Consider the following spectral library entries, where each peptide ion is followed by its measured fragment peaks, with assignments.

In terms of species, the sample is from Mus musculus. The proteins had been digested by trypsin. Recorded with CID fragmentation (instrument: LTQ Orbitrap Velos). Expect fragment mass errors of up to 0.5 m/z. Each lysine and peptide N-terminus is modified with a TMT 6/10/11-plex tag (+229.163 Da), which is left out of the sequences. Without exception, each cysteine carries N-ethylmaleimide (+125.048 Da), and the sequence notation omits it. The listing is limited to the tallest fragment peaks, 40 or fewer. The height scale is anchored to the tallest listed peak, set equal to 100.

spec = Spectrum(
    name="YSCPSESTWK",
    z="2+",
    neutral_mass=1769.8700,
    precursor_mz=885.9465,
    msms=[(376.26, 14.66, "y(1)"), (480.26, 18.98, "b(2)"), (562.39, 15.99, "y(2)"), (600.34, 18.62), (680.42, 18.64), (708.24, 31.69, "b(3)"), (713.49, 100.00), (714.48, 34.84), (750.49, 33.06, "y(4)"), (806.50, 23.14), (807.51, 18.41), (808.67, 14.37), (845.20, 16.36), (846.74, 14.32), (853.93, 68.55), (855.06, 26.86), (861.58, 15.88), (863.21, 23.32), (864.21, 54.10), (865.27, 58.94), (866.90, 14.45), (867.98, 20.92), (869.90, 26.71), (870.90, 34.96), (874.73, 21.36), (876.96, 61.67, "prec-H2O^2"), (878.01, 18.07), (922.32, 21.52), (1021.45, 24.65, "b(6)"), (1063.48, 69.34, "y(7)"), (1209.42, 16.31, "b(8)"), (1291.51, 22.68, "y(8)"), (1378.53, 48.32, "y(9)"), (1541.63, 18.01), (1612.79, 24.80), (1613.71, 51.90), (1614.64, 39.09), (1615.70, 58.15), (1616.68, 36.67), (1617.61, 14.79)]
)
Confidence: confident, 99%